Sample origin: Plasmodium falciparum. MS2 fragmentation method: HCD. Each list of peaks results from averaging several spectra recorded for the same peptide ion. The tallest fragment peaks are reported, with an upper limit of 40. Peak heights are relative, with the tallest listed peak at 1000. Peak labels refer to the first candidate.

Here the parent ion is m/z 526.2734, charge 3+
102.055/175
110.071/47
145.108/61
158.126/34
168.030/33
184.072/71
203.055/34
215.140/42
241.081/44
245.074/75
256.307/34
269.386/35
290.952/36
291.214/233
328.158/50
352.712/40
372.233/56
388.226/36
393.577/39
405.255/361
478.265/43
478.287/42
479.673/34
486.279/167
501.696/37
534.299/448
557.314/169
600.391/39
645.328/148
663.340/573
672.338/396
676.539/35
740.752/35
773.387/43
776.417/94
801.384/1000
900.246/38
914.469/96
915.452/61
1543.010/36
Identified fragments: 102.055: immonium E, 145.108: tag ion, 245.074: int DE, 291.214: y1, 372.233: b2, 388.226: y2-NH3, 405.255: y2, 486.279: b3, 534.299: y3, 557.314: b4, 645.328: y4-H2O, 663.340: y4, 672.338: b5, 773.387: a6, 776.417: y5, 801.384: b6, 914.469: b7
First choice: [iTRAQ4plex]-VQNADEIEENK[iTRAQ4plex]
Match confidence: 0.99
Other contenders: none
Mods: an iTRAQ 4-plex tag on the N-terminus and an iTRAQ 4-plex tag on K11; Explained intensity: 81%